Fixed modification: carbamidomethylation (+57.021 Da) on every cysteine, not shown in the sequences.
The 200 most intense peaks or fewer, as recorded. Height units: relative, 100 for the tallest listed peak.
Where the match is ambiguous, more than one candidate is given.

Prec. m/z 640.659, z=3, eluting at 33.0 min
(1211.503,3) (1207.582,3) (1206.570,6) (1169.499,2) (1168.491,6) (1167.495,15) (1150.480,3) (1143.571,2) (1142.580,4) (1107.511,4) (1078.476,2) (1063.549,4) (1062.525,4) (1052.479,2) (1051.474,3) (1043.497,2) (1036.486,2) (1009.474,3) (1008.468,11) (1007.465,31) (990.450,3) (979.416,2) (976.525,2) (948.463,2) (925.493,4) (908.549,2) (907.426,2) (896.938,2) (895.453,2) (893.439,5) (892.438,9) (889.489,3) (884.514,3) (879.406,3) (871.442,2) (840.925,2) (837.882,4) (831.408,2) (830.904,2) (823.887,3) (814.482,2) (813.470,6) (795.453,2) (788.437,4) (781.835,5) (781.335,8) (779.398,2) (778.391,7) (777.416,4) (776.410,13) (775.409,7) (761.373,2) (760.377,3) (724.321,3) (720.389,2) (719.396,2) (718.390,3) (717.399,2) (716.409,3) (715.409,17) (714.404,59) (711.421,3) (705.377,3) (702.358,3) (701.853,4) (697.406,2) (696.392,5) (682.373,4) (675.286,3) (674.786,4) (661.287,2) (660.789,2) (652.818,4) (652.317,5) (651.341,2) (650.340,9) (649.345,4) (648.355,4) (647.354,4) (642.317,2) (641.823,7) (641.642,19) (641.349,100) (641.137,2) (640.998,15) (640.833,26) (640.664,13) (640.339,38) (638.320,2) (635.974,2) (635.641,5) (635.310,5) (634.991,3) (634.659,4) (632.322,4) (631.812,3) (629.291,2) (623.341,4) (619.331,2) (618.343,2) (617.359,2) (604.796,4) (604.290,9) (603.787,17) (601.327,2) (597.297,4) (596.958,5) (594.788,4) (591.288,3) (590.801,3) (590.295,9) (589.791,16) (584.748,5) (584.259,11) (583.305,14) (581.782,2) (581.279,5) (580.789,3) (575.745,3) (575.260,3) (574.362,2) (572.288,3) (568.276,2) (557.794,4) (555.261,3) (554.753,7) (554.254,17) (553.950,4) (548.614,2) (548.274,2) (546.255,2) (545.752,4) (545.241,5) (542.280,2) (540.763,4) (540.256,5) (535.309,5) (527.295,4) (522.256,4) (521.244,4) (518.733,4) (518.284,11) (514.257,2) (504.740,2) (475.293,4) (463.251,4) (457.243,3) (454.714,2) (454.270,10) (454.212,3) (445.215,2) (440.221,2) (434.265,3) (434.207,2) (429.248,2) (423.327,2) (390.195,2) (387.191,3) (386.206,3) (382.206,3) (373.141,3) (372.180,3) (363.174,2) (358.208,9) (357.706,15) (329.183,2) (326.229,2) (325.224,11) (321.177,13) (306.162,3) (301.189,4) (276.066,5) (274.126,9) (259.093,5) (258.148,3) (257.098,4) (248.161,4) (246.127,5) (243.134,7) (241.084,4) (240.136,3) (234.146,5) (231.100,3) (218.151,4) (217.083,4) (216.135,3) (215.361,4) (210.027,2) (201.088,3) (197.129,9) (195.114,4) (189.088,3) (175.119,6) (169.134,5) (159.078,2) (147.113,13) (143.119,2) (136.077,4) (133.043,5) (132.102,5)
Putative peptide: KSM(ox)ASKEEEAVPVKEEL (confidence 0.99)
Matched intensity: 32%; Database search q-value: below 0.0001; Protein match: protein disulfide-isomerase (Pdi5, D8LG24); Position in protein: 278-294; Species: Ectocarpus siliculosus; Measured neutral mass: 1918.955 Da
Matched peaks:
132.102	y1 +L
390.195	y3 +EE
518.284	y4 +K
617.359	y5 +V
714.404	y6 +P
357.706	y6(2+)
813.470	y7 +V
884.514	y8 +A
1142.580	y10 +EE
216.135	b2 +KS
363.174	b3 +M(ox)
434.207	b4 +A
521.244	b5 +S
649.345	b6 +K
778.391	b7 +E
907.426	b8 +E
454.212	b8(2+)
518.733	b9(2+) +E
1107.511	b10 +A
554.254	b10(2+)
1206.570	b11 +V
603.787	b11(2+)
652.317	b12(2+) +P
701.853	b13(2+) +V
243.134	y2-H2O
372.180	y3-H2O
696.392	y6-H2O
795.453	y7-H2O
457.243	b5-CH4SO
632.322	b6-NH3
760.377	b7-H2O
445.215	b8-H2O(2+)
1043.497	b10-CH4SO
545.241	b10-H2O(2+)
545.752	b10-NH3(2+)
594.788	b11-H2O(2+)
619.331	precursor-CH4SO(3+)
634.659	precursor-H2O(3+)
640.664	precursor(3+)
325.224	int(PVK)
387.191	int(KEE)
454.270	int(PVKE)
326.229	int(PVK)+i
358.208	y6(2+)+i
454.714	b8(2+)+i
546.255	b10-NH3(2+)+i
554.753	b10(2+)+i
604.290	b11(2+)+i
604.796	b11(2+)+2i
634.991	precursor-H2O(3+)+i
640.998	precursor(3+)+i
652.818	b12(2+)+i
702.358	b13(2+)+i
715.409	y6+i
716.409	y6+2i
779.398	b7+i
1207.582	b11+i

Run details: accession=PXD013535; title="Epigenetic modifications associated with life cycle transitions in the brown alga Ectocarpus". Sample: Ectocarpus siliculosus. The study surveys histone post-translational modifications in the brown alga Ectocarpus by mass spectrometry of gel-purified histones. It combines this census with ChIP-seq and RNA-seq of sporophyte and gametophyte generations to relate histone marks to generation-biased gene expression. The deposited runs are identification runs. Conditions of this sample: strain: Ec32; material: histones from isolated nuclei; extract: acid-extracted histones, SDS-PAGE gel band, protease digest. enzyme=trypsin. Instrument used: Q Exactive HF-X. Fragmentation used: HCD.